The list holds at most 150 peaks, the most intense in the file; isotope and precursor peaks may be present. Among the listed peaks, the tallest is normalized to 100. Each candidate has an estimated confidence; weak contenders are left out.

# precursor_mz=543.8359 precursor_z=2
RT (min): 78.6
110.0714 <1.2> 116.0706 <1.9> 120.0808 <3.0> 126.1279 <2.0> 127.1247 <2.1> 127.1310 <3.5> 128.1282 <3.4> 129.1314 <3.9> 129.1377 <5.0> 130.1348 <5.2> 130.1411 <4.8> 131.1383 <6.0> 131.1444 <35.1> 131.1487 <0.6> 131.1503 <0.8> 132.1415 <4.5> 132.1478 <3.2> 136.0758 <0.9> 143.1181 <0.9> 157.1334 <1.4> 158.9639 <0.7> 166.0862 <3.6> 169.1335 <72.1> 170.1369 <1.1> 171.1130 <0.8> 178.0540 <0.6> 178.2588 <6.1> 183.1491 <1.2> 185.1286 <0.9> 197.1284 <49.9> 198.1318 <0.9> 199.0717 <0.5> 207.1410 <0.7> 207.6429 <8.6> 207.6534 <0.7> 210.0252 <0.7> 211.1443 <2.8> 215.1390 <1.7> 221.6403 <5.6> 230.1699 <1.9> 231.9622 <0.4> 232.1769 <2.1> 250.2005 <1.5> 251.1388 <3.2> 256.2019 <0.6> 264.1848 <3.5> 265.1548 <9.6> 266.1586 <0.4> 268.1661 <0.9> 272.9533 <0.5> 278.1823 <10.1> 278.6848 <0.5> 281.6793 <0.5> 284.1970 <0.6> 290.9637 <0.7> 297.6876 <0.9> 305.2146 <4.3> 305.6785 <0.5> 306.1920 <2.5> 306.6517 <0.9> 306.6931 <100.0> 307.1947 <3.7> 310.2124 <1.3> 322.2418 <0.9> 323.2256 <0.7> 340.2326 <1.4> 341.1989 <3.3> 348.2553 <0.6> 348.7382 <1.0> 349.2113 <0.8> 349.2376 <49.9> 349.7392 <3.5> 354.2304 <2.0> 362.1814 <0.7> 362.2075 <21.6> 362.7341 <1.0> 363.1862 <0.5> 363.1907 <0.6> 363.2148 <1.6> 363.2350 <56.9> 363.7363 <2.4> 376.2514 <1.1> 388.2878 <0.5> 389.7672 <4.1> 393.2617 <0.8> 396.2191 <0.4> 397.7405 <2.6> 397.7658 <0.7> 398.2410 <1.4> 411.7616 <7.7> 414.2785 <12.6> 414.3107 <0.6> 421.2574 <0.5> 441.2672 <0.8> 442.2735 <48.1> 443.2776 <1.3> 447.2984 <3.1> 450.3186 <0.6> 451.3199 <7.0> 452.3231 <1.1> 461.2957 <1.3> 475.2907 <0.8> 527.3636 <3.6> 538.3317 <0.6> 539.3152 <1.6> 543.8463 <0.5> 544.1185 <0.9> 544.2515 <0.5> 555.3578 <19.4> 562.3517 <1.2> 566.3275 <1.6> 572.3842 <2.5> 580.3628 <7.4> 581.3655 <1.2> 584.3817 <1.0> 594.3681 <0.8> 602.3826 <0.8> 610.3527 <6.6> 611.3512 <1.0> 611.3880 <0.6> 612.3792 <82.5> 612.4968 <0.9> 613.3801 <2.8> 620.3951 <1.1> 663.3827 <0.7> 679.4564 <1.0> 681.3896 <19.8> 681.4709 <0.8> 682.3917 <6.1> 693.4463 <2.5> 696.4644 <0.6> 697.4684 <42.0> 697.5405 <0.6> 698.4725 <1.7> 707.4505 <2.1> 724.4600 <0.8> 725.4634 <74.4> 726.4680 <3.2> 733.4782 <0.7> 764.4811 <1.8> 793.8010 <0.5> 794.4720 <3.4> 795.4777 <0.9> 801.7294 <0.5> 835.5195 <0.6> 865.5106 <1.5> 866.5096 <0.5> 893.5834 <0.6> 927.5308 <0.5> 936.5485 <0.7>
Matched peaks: {"110.0714": "imm H", "120.0808": "imm F", "126.1279": "tag reporter", "127.1247": "tag reporter", "127.1310": "tag reporter", "128.1282": "tag reporter", "129.1314": "tag reporter", "129.1377": "tag reporter", "130.1348": "tag reporter", "130.1411": "tag reporter", "131.1383": "tag reporter", "131.1444": "tag reporter", "131.1487": "tag reporter", "131.1503": "tag reporter", "132.1415": "tag reporter", "132.1478": "tag reporter", "143.1181": "int LG-CO", "166.0862": "y1", "169.1335": "int PV-CO", "170.1369": "int PV-CO 13C", "171.1130": "int LG", "183.1491": "int LP-CO", "197.1284": "int PV", "198.1318": "int PV 13C", "211.1443": "int LP", "265.1548": "y2", "266.1586": "y2 13C", "268.1661": "int GLP", "284.1970": "int LGL", "305.2146": "intact tag", "310.2124": "int LPV", "354.2304": "b4-H2O++", "362.2075": "y3", "363.2350": "b4++", "363.7363": "b4++ 13C", "411.7616": "b5++", "414.2785": "a1", "442.2735": "b1", "443.2776": "b1 13C", "461.2957": "b6++", "475.2907": "y4", "527.3636": "a2", "555.3578": "b2", "584.3817": "a3", "594.3681": "b3-H2O", "612.3792": "b3", "613.3801": "b3 13C", "697.4684": "a4", "698.4725": "a4 13C", "707.4505": "b4-H2O", "725.4634": "b4", "726.4680": "b4 13C"}
Rank 1: [+304.2071]-HLGLPVF
Assignment confidence: 0.99
Runners-up: n/a
Mods: a TMTpro tag on the N-terminus
Chemical formula: C47[13C]7H84N10[15N]2O11
Calculated mass: 1085.6558 Da
Precursor mass error: +1.3 ppm
Bond coverage: 6 of 6
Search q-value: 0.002
Protein match: Succinate--CoA ligase [ADP/GDP-forming] subunit alpha, mitochondrial (Suclg1, Q9WUM5)
Location: 95-101
Organism: Mus musculus
Measured neutral mass: 1085.657 Da
Specificity: one end was not made by the enzyme

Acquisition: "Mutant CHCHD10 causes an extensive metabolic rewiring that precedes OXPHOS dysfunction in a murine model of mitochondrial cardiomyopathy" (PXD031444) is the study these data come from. In terms of species, the sample is from Mus musculus. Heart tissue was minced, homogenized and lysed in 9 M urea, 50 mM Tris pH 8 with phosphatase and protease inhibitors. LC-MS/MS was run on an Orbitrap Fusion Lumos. Conditions of this sample: material: heart. Protease: trypsin. Note that the data were acquired on Orbitrap Fusion Lumos with HCD fragmentation.